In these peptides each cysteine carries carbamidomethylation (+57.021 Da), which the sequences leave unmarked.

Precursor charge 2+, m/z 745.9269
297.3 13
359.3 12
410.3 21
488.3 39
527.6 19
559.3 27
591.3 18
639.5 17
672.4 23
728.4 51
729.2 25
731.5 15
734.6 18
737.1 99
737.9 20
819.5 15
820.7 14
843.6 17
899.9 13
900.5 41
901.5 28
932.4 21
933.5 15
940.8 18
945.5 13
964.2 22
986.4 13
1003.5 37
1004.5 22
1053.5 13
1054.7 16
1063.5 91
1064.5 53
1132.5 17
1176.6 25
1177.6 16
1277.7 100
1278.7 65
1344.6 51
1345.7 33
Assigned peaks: y3 = 359.3, y4 = 488.3, y5 = 559.3, y6 = 672.4, y8 = 900.5, y9 = 1063.5, y10 = 1176.6, y11 = 1277.7, y11^2 = 639.5, b5 = 591.3, b7 = 819.5, b8 = 932.4, b9 = 1003.5, b10 = 1132.5, b12 = 1344.6, b9-NH3 = 986.4, precursor-H2O^2 = 737.1, y8 13C = 901.5, b8 13C = 933.5, b9 13C = 1004.5, y9 13C = 1064.5, y10 13C = 1177.6, y11 13C = 1278.7, b12 13C = 1345.7
Candidate: NVTLYDIIAELVK - 99%
Modified residues: none
Molecular formula: C69H115N15O21
Calculated monoisotopic mass: 1489.8392 Da
Cleavages seen: 9 of 12
Neutral mass: 1489.839 Da

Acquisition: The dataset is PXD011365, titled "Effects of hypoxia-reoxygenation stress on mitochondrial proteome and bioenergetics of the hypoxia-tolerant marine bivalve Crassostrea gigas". Organism of origin: Magallana gigas. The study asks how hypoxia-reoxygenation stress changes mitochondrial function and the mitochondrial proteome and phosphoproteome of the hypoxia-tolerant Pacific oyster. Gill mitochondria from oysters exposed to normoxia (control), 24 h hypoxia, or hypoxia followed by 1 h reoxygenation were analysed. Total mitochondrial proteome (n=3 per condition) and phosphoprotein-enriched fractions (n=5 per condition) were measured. Sample details: material: gill mitochondria; extract: phosphoprotein-enriched mitochondrial proteins. The proteins had been digested by trypsin. Fragment m/z values are accurate only to about 0.5.